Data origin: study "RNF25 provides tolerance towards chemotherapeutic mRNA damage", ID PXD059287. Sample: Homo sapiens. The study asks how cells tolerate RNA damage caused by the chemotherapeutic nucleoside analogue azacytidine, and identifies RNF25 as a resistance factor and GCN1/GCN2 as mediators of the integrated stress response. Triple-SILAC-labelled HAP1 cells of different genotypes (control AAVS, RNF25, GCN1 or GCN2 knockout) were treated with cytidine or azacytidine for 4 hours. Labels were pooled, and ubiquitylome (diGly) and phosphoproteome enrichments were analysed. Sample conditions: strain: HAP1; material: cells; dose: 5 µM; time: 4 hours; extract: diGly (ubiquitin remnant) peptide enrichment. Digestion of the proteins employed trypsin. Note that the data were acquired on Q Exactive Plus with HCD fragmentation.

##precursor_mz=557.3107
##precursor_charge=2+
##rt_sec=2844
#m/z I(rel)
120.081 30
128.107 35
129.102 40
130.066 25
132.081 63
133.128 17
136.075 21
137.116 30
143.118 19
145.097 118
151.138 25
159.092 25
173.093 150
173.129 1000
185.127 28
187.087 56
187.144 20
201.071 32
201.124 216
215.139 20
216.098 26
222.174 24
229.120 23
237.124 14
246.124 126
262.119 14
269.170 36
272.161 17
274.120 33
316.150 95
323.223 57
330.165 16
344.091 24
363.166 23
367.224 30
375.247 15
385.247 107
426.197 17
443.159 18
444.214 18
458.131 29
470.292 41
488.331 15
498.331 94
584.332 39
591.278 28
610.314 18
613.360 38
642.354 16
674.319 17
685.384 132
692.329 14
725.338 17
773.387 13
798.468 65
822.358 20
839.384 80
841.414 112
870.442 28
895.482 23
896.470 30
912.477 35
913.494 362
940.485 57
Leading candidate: TVDITNFTAK[Label:2H(4)] [99%]
PTMs: a SILAC label on K10; Chemical formula: C49H76[2H]4N12O17; Theoretical neutral mass: 1112.6015 Da; Error: +4.8 ppm; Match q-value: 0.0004; Source protein: Microcephalin (MCPH1, Q8NEM0); Position in protein: 470-479; Taxon: Homo sapiens
Peak annotations:
- immonium F, 120.081
- y1-H2O, 133.128
- TA-CO internal, 145.097
- y1, 151.138
- TA internal, 173.093
- a2, 173.129
- IT-CO internal, 187.144
- b2, 201.124
- IT internal, 215.139
- TN internal, 216.098
- y2, 222.174
- DI internal, 229.120
- NF internal, 262.119
- b3, 316.150
- y3, 323.223
- DIT internal, 330.165
- TNF internal, 363.166
- y4, 470.292
- y5, 584.332
- y6, 685.384
- b7-H2O, 773.387
- y7, 798.468
- y8-H2O, 895.482
- y8-NH3, 896.470
- y8, 913.494